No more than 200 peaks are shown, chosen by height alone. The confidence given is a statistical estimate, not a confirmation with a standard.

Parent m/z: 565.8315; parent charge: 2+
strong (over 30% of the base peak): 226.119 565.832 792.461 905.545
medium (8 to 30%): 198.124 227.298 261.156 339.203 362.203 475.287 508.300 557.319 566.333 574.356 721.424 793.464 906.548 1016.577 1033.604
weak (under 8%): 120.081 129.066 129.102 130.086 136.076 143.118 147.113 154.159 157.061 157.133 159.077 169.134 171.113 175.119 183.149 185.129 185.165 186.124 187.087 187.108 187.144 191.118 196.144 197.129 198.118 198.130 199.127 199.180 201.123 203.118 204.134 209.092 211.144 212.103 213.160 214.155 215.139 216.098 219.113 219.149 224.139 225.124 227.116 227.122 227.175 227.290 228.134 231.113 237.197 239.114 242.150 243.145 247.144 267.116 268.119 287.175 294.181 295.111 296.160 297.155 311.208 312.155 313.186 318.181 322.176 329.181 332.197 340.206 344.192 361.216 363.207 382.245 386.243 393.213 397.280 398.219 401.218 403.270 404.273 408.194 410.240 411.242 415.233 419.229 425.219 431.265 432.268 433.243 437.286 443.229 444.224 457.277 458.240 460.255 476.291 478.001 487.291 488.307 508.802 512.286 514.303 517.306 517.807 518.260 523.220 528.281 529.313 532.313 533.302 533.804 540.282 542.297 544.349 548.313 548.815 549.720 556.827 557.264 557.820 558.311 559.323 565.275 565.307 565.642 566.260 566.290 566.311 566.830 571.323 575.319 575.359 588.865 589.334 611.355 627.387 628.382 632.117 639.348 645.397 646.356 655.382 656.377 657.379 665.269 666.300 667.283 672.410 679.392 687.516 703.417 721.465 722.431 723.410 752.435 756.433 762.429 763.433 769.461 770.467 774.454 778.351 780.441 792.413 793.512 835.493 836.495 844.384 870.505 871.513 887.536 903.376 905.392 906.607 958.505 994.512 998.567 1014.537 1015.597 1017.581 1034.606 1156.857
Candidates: {"PQIAFVITGGK": "high, 99%"}
Modifications: none; Formula: C53H87N13O14; Monoisotopic mass: 1129.6495 Da; Intensity explained: 80%; Protein match: Collagen alpha-3(VI) chain (COL6A3, P12111); Protein positions: 1744-1754; Protein's organism: Homo sapiens; Precursor neutral mass: 1129.648 Da; Order taken from the database: none
Peak assignments: 120.081 immonium F, 129.102 y1-18, 130.086 y1-17, 147.113 y1, 157.133 int IA-28, 159.077 int TG, 185.129 int IA, 185.165 int VI-28, 186.124 y2-18, 187.108 y2-17, 187.144 int IT-28, 191.118 int AF-28, 197.129 int IT-18, 198.124 a2, 198.130 int IT-18 M+1, 199.127 a2 M+1, 204.134 y2, 209.092 b2-17, 213.160 int VI, 214.155 int QI-28, 215.139 int IT, 216.098 int TGG, 219.113 int AF, 219.149 int FV-28, 226.119 b2, 227.122 b2 M+1, 242.150 int QI, 243.145 y3-18, 247.144 int FV, 261.156 y3, 311.208 a3, 313.186 int QIA, 318.181 int AFV, 322.176 b3-17, 329.181 int ITGG, 332.197 int IAF, 339.203 b3, 340.206 b3 M+1, 344.192 y4-18, 361.216 y7(2+), 362.203 y4, 363.207 y4 M+1, 382.245 a4, 393.213 b4-17, 410.240 b4, 411.242 b4 M+1, 431.265 int IAFV, 432.268 int IAFV M+1, 457.277 y5-18, 460.255 int QIAF, 475.287 y5, 476.291 y5 M+1, 508.300 y10-18(2+), 508.802 y10-18(2+) M+1, 517.306 y10(2+), 517.807 y10(2+) M+1, 540.282 b5-17, 556.827 precursor-18(2+), 565.832 precursor(2+), 574.356 y6, 575.359 y6 M+1, 628.382 a6, 639.348 b6-17, 656.377 b6, 657.379 b6 M+1, 703.417 y7-18, 721.424 y7, 722.431 y7 M+1, 752.435 b7-17, 769.461 b7, 770.467 b7 M+1, 774.454 y8-18, 792.461 y8, 793.464 y8 M+1, 870.505 b8, 871.513 b8 M+1, 887.536 y9-18, 905.545 y9, 906.548 y9 M+1, 1015.597 y10-18, 1016.577 y10-17, 1017.581 y10-17 M+1, 1033.604 y10, 1034.606 y10 M+1

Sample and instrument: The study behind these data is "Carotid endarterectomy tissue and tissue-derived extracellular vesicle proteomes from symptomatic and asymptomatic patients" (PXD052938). organism=Homo sapiens. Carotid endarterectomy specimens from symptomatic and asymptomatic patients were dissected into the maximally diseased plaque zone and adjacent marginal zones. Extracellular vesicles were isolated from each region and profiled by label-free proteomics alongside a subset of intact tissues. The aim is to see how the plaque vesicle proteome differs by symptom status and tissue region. Enzyme used for proteolysis: trypsin. These are HCD spectra acquired on Orbitrap Exploris 480.